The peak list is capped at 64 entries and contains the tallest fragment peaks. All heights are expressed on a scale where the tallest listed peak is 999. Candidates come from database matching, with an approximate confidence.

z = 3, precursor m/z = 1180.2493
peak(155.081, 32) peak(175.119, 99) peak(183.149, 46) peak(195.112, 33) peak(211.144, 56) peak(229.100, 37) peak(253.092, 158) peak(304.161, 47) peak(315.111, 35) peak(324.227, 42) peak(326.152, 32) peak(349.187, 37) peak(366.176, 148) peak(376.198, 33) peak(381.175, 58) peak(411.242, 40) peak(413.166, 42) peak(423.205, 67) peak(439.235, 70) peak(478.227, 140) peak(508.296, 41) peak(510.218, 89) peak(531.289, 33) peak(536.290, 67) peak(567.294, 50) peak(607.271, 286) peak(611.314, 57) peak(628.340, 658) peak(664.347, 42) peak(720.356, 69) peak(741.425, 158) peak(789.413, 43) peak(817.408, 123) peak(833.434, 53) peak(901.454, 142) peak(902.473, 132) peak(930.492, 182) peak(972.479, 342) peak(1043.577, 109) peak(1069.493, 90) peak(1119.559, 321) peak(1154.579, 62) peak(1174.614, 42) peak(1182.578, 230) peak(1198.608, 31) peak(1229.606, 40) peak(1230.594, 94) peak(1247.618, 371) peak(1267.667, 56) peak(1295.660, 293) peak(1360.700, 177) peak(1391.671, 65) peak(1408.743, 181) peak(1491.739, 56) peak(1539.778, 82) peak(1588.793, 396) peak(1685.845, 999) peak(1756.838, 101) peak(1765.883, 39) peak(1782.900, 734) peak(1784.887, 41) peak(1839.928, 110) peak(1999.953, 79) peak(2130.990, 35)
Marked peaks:
175.119	y1 +R
304.161	y2 +E
531.289	y4 +NL
628.340	y5 +P
741.425	y6 +L
901.454	y7 +C(+57.02)
1119.559	y9 +FA
1247.618	y10 +Q
1360.700	y11 +I
1491.739	y12 +M
1588.793	y13 +P
1685.845	y14 +P
1782.900	y15 +P
1839.928	y16 +G
1999.953	y17 +C(+57.02)
2130.990	y18 +M
253.092	b2 +DH
366.176	b3 +L
1069.493	b10
1182.578	b11 +L
1295.660	b12 +I
1408.743	b13 +L
1539.778	b14 +M
1756.838	b16 +C(+57.02)G
611.314	y5-NH3
1229.606	y10-H2O
1230.594	y10-NH3
1765.883	y15-NH3
1154.579	a11
1267.667	a12
155.081	int(PG)
183.149	int(LP-CO)
195.112	int(PP)
211.144	int(LP)
229.100	int(PM)
315.111	int(C(+57.02)GP)
324.227	int(PLI)
326.152	int(PPM)
349.187	int(PPPG)
381.175	int(PPGE)
413.166	int(PGEE)
423.205	int(PPPM)
439.235	int(PPMI)
478.227	int(PPPGE)
510.218	int(PPGEE)
536.290	int(PPPMI)
567.294	int(PPMIQ)
607.271	int(PPPGEE)
664.347	int(PPPMIQ)
Proposed sequence: DHLPPPGEEPLILMC(+57.02)GPPPMIQFAC(+57.02)LPNLER
Est. probability: 0.99
Precursor error: -0.6 ppm
Share of listed intensity explained: 84%
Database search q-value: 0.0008
Stretches of unproven order: D1-H2, P4-P10, F23-A24, N28-L29

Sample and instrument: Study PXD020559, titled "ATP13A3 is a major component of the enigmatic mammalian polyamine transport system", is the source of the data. Organism: Cricetulus griseus. Conditions of this sample: strain: CHO cells; material: cells; extract: membrane fraction. The peptides result from digestion with trypsin. Data acquired on Q Exactive HF. Where isotope peaks gave a fragment's charge, it was converted to its singly charged m/z.